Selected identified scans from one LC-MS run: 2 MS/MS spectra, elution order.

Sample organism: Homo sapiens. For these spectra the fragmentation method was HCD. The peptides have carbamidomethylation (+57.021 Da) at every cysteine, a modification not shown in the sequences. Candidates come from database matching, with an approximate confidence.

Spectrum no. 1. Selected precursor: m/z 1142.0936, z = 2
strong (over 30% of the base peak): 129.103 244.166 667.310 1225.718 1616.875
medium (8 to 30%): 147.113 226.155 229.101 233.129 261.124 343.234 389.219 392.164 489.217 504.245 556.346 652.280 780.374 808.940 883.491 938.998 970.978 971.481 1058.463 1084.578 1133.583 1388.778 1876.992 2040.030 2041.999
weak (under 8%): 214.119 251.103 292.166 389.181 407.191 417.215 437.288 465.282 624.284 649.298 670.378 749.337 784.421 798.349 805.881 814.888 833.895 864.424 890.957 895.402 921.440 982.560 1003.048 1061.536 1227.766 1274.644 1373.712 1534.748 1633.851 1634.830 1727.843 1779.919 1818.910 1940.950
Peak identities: 244.17 (y(2)) | 129.10 (y(1)-H2O) | 1225.72 (y(12)) | 667.31 (b(5)) | 1616.88 (y(15)) | 1876.99 (y(17)) | 1058.46 (b(8)) | 808.94 (y(15)++) | 652.28 (internal PYPMY) | 343.23 (y(3)) | 2040.03 (b(18)) | 392.16 (internal YPM) | 226.16 (y(2)-H2O) | 971.48 (b(17)++ 13C) | 261.12 (internal PY) | 939.00 (y(17)++) | 1388.78 (y(13)) | 147.11 (y(1)) | 229.10 (internal PM) | 970.98 (b(17)++) | 1084.58 (y(19)++) | 489.22 (internal PYPM) | 233.13 (internal PY-CO) | 1133.58 (p-NH3++) | 556.35 (y(5)) | 504.25 (b(4)) | 389.22 (internal YKP) | 251.10 (a(2)) | 649.30 (b(5)-H2O) | 407.19 (b(3)) | 1003.05 (y(18)++) | 864.42 (b(15)++) | 895.40 (b(7)) | 921.44 (b(16)++) | 389.18 (b(3)-H2O) | 805.88 (b(14)-H2O++) | 214.12 (internal VN) | 292.17 (internal YK) | 1727.84 (b(15)) | 749.34 (b(13)-H2O++) | 814.89 (b(14)++) | 1940.95 (b(17))
Ranking:
#1 DYKPYPMYPATTSLVNVVPK, 99%
Molecular formula: C107H163N23O30S; Calculated mass: 2282.1657 Da; Backbone bonds with an ion: 13 of 19; From protein: Cyclin-dependent kinase 5 (CDK5, Q00535); Neutral mass: 2282.173 Da

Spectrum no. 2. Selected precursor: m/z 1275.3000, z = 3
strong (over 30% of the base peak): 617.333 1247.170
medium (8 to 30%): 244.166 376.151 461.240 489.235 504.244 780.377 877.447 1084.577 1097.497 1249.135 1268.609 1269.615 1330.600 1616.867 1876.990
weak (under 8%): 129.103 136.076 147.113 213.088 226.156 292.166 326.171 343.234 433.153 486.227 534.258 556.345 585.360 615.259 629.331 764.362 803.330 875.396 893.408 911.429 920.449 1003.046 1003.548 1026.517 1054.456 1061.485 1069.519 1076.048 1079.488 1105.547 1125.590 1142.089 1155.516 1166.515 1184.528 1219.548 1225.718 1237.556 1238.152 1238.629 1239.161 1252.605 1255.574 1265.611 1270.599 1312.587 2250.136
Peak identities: 1247.17 (y(22)++) | 244.17 (y(2)) | 1876.99 (y(17)) | 489.24 (internal LPDY) | 504.24 (internal PDYK) | 1616.87 (y(15)) | 1084.58 (y(19)++) | 376.15 (internal PDY) | 1225.72 (y(12)) | 326.17 (internal LPD) | 129.10 (y(1)-H2O) | 343.23 (y(3)) | 1003.55 (y(18)++ 13C) | 213.09 (internal PD) | 136.08 (immonium Y) | 1142.09 (y(20)++) | 292.17 (internal YK) | 226.16 (y(2)-H2O) | 147.11 (y(1)) | 764.36 (internal PDYKPY) | 556.35 (y(5)) | 1238.15 (y(22)-H2O++) | 1003.05 (y(18)++)
Ranking:
#1 PTEEQWPSM[Oxidation]TKLPDYKPYPMYPATTSLVNVVPK, 90%
Molecular formula: C176H267N39O52S2; Calculated mass: 3822.8889 Da; Backbone bonds with an ion: 11 of 32; From protein: Cyclin-dependent kinase 5 (CDK5, Q00535); Neutral mass: 3822.878 Da